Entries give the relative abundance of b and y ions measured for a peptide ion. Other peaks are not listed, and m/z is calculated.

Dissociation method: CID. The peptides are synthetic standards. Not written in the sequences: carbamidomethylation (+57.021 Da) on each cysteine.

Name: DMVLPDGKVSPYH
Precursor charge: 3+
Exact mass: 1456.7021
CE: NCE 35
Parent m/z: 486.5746
mass/charge  height  annotation
156.077  0.02  y1
247.075  0.24  b2
301.650  0.02  y5^2
346.143  0.13  b3
394.208  0.08  y7^2
416.193  0.02  y3
459.227  0.08  b4
478.250  0.02  b9^2
500.248  0.27  y9^2
503.225  0.01  y4
556.790  0.60  y10^2
570.292  0.01  b11^2
602.293  0.01  y5
606.325  1.00  y11^2
651.824  0.02  b12^2
671.307  0.01  b6
787.410  0.03  y7

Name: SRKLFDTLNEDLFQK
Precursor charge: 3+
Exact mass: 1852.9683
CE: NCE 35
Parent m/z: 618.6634
mass/charge  height  annotation
243.163  0.02  b4^2
244.140  0.07  b2
268.166  0.02  y4^2
275.171  0.06  y2
316.698  0.03  b5^2
325.679  0.02  y5^2
372.235  0.05  b3
374.211  0.25  b6^2
390.200  0.02  y6^2
422.240  0.21  y3
424.735  0.09  b7^2
447.222  0.05  y7^2
481.277  0.36  b8^2
485.319  0.12  b4
503.764  0.04  y8^2
535.324  0.35  y4
538.298  0.20  b9^2
554.288  0.11  y9^2
602.820  0.10  b10^2
632.388  0.12  b5
650.351  0.47  y5
660.333  0.32  b11^2
685.335  0.07  y11^2
716.875  0.29  b12^2
741.877  0.05  y12^2
747.415  0.31  b6
779.393  0.48  y6
790.409  0.25  b13^2
805.925  0.05  y13^2
848.462  0.08  b7
854.439  0.46  b14^2
893.436  1.00  y7
961.547  0.12  b8
1006.520  0.13  y8
1075.589  0.02  b9
1107.568  0.12  y9
1222.595  0.02  y10

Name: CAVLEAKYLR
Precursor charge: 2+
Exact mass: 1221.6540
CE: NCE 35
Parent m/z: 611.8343
mass/charge  height  annotation
175.119  0.02  y1
232.075  0.17  b2
288.203  0.08  y2
331.143  0.79  b3
390.224  0.01  y6^2
444.228  0.09  b4
446.766  0.15  y7^2
451.266  0.32  y3
468.236  0.03  b8^2
496.300  0.45  y8^2
524.778  0.06  b9^2
531.819  0.11  y9^2
573.270  0.13  b5
579.361  0.40  y4
644.307  0.11  b6
650.398  0.66  y5
772.402  0.04  b7
779.441  0.75  y6
892.525  1.00  y7
935.466  0.09  b8
991.594  0.35  y8
1048.550  0.10  b9
1062.631  0.02  y9

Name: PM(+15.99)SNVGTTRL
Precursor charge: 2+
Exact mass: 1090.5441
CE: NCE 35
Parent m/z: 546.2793
mass/charge  height  annotation
245.095  0.17  b2
288.203  0.02  y2
332.127  0.05  b3
380.719  0.08  y7^2
389.251  0.07  y3
424.235  0.27  y8^2
446.170  0.07  b4
480.732  1.00  b9^2
490.298  0.31  y4
497.753  0.05  y9^2
646.388  0.13  y6
760.431  0.12  y7
847.463  0.51  y8
960.457  0.01  b9
994.499  0.07  y9

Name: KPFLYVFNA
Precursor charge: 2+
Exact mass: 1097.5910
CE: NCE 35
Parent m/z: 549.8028
mass/charge  height  annotation
204.098  0.15  y2
226.155  0.07  b2
351.166  0.21  y3
373.223  0.06  b3
374.723  0.02  b6^2
448.257  0.07  b7^2
450.235  0.15  y4
486.307  0.39  b4
505.279  1.00  b8^2
613.298  0.19  y5
649.371  0.30  b5
726.382  0.03  y6
748.439  0.78  b6
873.451  0.06  y7
895.508  0.70  b7
1009.551  0.06  b8

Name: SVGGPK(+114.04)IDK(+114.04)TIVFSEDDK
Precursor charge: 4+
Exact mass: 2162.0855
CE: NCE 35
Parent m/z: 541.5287
mass/charge  height  annotation
187.108  0.08  b2
244.129  0.02  b3
253.608  0.01  y4^2
262.140  0.04  y2
297.124  0.03  y5^2
301.151  0.01  b4
320.674  0.02  b6^2
370.659  0.19  y6^2
377.167  0.05  y3
404.551  0.02  b10^3
420.193  0.07  y7^2
432.554  0.01  y10^3
442.245  0.04  b11^3
470.896  0.02  y11^3
475.268  0.26  b12^3
506.209  0.09  y4
508.591  0.06  y12^3
524.291  0.19  b13^3
527.259  0.21  y9^2
553.302  0.01  b14^3
555.799  0.03  b9^2
589.304  0.03  y13^3
593.241  0.19  y5
596.316  0.03  b15^3
606.323  0.04  b10^2
621.655  0.03  y14^3
634.658  0.09  b16^3
640.341  0.06  b6
648.328  0.06  y10^2
659.669  1.00  y16^3
662.865  0.12  b11^2
673.001  0.07  b17^3
692.692  0.07  y17^3
705.841  0.08  y11^2
712.399  0.32  b12^2
740.310  0.26  y6
753.425  0.03  b7
762.383  0.04  y12^2
785.933  0.05  b13^2
829.449  0.01  b14^2
839.378  0.05  y7

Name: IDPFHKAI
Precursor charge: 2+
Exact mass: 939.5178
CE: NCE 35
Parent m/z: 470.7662
mass/charge  height  annotation
203.139  0.02  y2
229.118  0.13  b2
331.234  0.03  y3
356.711  1.00  y6^2
369.700  0.05  b6^2
405.219  0.10  b7^2
414.224  0.17  y7^2
610.298  0.01  b5
615.361  0.02  y5
712.414  0.23  y6
738.393  0.02  b6
809.430  0.02  b7
827.441  0.02  y7

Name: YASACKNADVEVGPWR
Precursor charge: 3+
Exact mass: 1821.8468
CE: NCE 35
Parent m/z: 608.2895
mass/charge  height  annotation
229.629  0.04  y3^2
235.108  0.09  b2
258.140  0.04  y4^2
307.674  0.04  y5^2
322.140  0.03  b3
341.155  0.01  b6^2
361.198  0.03  y2
372.195  0.03  y6^2
393.177  0.03  b4
398.176  0.02  b7^2
421.730  0.06  y7^2
433.695  0.03  b8^2
458.251  0.32  y3
479.243  0.05  y8^2
491.208  0.16  b9^2
514.762  0.04  y9^2
515.273  1.00  y4
540.743  0.31  b10^2
553.208  0.05  b5
614.341  0.37  y5
635.831  0.04  y11^2
654.798  0.61  b12^2
681.302  0.05  b6
683.309  0.27  b13^2
715.846  0.06  y12^2
731.835  0.04  b14^2
743.383  0.32  y6
751.364  0.10  y13^2
795.345  0.66  b7
824.875  0.02  b15^2
830.399  0.08  y15^2
842.452  0.09  y7
866.383  0.04  b8
957.479  0.04  y8
981.409  0.10  b9
1080.478  0.04  b10
1209.521  0.05  b11